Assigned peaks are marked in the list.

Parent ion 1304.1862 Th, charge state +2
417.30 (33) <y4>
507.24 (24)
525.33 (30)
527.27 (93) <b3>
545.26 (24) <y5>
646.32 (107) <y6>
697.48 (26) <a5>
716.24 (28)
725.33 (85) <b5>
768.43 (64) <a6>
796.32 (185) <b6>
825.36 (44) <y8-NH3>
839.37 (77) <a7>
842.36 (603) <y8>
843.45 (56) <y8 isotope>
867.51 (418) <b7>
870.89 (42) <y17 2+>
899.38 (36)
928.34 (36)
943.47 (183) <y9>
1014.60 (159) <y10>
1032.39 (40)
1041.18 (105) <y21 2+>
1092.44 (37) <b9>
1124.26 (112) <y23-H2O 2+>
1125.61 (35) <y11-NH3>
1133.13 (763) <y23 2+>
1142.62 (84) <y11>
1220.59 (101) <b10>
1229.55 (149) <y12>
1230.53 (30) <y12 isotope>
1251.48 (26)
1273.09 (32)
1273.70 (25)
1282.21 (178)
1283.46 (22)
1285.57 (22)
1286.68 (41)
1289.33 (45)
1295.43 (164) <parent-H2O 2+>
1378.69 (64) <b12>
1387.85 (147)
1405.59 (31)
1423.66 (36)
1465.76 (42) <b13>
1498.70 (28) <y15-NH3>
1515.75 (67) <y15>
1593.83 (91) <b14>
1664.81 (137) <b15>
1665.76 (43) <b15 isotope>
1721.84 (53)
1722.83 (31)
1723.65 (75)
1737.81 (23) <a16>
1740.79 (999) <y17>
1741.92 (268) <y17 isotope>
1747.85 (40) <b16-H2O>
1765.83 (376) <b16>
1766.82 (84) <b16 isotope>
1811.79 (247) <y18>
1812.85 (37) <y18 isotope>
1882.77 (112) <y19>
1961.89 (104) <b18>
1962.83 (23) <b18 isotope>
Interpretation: [TMT6plex]-LPSPTAAPQQSASQATPVTQGQGR
Match confidence: firm, 99%
Other possibilities: none
Mods: a TMT 6/10/11-plex tag on the N-terminus; Monoisotopic mass: 2606.3615 Da; Error: -1.4 ppm; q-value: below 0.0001; Protein: Synapsin-1 (Syn1, O88935); Protein positions: 508-531; Observed mass: 2606.358 Da

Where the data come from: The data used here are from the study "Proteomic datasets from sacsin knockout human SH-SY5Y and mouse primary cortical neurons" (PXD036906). The origin of the sample is Mus musculus. The enzyme used for digestion was trypsin. Fragmentation method: CID. Low-resolution MS/MS; allow 0.5 m/z on fragment masses.